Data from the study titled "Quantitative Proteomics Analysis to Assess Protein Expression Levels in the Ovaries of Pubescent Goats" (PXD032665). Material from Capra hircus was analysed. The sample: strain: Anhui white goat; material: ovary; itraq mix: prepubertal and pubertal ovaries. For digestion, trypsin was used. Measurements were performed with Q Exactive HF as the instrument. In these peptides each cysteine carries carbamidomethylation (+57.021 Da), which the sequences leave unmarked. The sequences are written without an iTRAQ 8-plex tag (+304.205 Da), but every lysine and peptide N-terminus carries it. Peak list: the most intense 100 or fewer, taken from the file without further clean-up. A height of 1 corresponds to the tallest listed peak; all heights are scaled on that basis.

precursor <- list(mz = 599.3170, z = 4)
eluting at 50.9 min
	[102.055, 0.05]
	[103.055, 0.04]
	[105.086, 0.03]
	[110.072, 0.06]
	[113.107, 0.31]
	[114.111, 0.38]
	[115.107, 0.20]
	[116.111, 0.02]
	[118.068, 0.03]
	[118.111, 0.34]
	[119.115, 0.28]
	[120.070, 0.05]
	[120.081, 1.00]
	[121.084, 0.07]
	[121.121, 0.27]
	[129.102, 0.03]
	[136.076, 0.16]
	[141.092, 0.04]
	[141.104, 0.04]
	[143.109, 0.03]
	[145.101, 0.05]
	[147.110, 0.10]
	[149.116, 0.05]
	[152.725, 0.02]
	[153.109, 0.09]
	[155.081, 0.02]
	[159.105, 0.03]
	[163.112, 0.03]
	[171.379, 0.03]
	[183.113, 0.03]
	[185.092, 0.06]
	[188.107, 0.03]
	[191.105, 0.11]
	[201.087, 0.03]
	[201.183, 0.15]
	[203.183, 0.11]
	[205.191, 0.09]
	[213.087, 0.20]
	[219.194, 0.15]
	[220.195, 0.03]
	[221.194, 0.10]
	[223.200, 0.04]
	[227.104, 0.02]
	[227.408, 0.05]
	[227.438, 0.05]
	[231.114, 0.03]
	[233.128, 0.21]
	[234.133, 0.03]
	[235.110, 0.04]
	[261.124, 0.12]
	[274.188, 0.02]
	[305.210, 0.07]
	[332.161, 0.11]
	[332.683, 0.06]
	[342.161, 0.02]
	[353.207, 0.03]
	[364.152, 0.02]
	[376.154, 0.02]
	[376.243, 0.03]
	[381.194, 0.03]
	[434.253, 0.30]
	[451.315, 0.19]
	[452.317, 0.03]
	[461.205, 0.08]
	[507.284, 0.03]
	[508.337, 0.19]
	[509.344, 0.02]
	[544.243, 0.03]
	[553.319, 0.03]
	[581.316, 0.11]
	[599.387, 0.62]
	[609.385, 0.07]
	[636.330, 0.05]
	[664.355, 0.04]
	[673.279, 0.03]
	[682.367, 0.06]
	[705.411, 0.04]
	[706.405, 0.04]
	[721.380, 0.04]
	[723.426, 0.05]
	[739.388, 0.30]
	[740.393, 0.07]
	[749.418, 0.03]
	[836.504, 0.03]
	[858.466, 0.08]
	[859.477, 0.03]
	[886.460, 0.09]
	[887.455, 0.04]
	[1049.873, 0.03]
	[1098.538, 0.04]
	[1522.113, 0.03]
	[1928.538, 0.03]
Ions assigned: 451.315 (y_1), 508.337 (y_2), 609.385 (y_3), 723.426 (y_4), 836.504 (y_5), 434.253 (b_1), 581.316 (b_2), 682.367 (b_3), 739.388 (b_4), 886.460 (b_5), 1098.538 (b_7), 705.411 (y_4-H2O), 706.405 (y_4-NH3), 353.207 (y_4-H2O 2+), 664.355 (b_3-H2O), 721.380 (b_4-H2O), 858.466 (a_5), 332.161 (int(PYA)), 673.279 (int(PDPYAE)), 102.055 (imm(E)), 136.076 (imm(Y)), 305.210 (intact tag), 113.107 (tag reporter), 114.111 (tag reporter), 115.107 (tag reporter), 116.111 (tag reporter), 118.111 (tag reporter), 119.115 (tag reporter), 121.121 (tag reporter), 452.317 (y_1 isotope), 509.344 (y_2 isotope), 740.393 (b_4 isotope), 859.477 (a_5 isotope)
Likeliest peptide: EFTGFPDPYAELNTGK
Estimated confidence: confident
Modifications: only the fixed ones
Mass error: +1.0 ppm
Share of listed intensity explained: 47%
Cleavages seen: 11 of 15
Precursor neutral mass: 2393.239 Da